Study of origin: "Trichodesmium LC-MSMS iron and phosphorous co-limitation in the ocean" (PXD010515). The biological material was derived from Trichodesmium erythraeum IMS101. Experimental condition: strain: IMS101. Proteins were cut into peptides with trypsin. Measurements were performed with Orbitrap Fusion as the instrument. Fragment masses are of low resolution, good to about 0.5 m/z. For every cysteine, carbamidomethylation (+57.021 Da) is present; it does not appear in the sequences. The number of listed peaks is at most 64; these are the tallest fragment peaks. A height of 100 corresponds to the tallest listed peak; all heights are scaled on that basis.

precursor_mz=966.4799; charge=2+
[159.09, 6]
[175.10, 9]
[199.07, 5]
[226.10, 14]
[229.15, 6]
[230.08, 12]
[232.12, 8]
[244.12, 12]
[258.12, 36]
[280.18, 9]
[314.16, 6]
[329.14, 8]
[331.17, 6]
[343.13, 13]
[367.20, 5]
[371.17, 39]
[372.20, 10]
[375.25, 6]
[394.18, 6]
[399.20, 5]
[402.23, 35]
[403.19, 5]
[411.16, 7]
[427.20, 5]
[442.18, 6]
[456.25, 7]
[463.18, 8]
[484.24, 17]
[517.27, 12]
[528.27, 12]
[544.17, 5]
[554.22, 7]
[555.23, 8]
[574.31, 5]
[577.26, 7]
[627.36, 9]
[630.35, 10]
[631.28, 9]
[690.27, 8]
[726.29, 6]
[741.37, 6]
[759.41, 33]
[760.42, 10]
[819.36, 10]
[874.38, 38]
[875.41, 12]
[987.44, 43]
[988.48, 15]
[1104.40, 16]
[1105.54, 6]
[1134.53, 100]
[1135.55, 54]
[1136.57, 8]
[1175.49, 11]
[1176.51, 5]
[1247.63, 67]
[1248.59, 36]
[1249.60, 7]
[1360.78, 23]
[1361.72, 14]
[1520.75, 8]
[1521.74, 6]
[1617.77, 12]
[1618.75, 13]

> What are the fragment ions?
175.10 y1; 226.10 b2-H2O; 232.12 y2; 244.12 b2; 314.16 y3-NH3; 331.17 y3; 394.18 b4-H2O; 402.23 y4; 403.19 y4+i; 517.27 y5; 544.17 a5; 554.22 b5-H2O; 555.23 b5-NH3; 630.35 y6; 741.37 y7-H2O; 759.41 y7; 760.42 y7+i; 874.38 y8; 875.41 y8+i; 987.44 y9; 988.48 y9+i; 1134.53 y10; 1135.55 y10+i; 1247.63 y11; 1248.59 y11+i; 1360.78 y12; 1361.72 y12+i; 1520.75 y13; 1521.74 y13+i; 1617.77 y14; 1618.75 y14+i

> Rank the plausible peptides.
#1 ENAPCIIFIDEIDAVGR, very high, 99%

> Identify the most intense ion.
m/z 1134.53 = y10; the last 10 residues (FIDEIDAVGR), charge 1+.

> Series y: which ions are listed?
y1, y2, y3, y4, y5, y6, y7, y8, y9, y10, y11, y12, y13 and y14.